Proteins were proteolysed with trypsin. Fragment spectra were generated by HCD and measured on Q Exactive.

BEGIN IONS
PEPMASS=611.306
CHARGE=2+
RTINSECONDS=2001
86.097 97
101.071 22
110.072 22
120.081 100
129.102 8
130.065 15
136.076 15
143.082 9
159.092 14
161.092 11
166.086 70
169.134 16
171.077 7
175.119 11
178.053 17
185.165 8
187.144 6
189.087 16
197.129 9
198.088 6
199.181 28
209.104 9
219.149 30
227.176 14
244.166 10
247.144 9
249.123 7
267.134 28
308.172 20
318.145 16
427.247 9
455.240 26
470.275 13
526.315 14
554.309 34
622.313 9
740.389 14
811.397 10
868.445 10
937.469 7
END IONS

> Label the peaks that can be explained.
* 101.071 = imm(Q)
* 110.072 = imm(H)
* 120.081 = imm(F)
* 159.092 = imm(W)
* 161.092 = int(ST-CO)
* 166.086 = y1
* 171.077 = int(ST-H2O)
* 189.087 = int(ST)
* 209.104 = int(AH)
* 219.149 = a2
* 247.144 = b2
* 249.123 = y2-H2O
* 267.134 = y2
* 308.172 = int(VAH)
* 427.247 = a4
* 455.240 = b4
* 526.315 = a5
* 554.309 = b5
* 740.389 = b6
* 868.445 = b7
* 937.469 = b8-H2O

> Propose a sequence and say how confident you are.
FVAHVWQSTF (99%)

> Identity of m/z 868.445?
That peak, m/z 868.445, is b7: the first 7 residues (FVAHVWQ), charge 1+.